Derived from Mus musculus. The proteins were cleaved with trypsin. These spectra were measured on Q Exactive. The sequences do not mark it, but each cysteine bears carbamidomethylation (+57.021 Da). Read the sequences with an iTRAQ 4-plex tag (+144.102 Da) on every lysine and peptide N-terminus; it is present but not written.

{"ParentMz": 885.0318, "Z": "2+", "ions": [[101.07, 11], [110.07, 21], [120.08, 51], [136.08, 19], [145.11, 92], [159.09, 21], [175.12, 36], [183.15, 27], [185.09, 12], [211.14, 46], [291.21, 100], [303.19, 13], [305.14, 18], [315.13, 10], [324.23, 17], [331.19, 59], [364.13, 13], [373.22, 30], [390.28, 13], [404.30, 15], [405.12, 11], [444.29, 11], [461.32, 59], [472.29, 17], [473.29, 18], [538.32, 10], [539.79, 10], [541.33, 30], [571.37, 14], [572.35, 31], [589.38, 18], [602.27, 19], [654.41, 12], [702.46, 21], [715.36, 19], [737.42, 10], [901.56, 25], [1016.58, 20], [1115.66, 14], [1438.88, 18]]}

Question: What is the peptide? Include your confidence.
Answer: WPLIVDAQLQGIK, 0.99

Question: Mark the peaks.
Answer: 101.07 Q immonium, 145.11 cleaved tag, 159.09 W immonium, 183.15 internal PL-CO, 211.14 internal PL, 291.21 y1, 303.19 a1, 315.13 internal DAQ, 324.23 internal PLI, 331.19 b1, 404.30 y2, 444.29 y3-NH3, 461.32 y3, 538.32 internal PLIVD, 541.33 b3, 571.37 y4-H2O, 572.35 y4-NH3, 589.38 y4, 654.41 b4, 702.46 y5, 901.56 y7, 1016.58 y8, 1115.66 y9, 1438.88 y12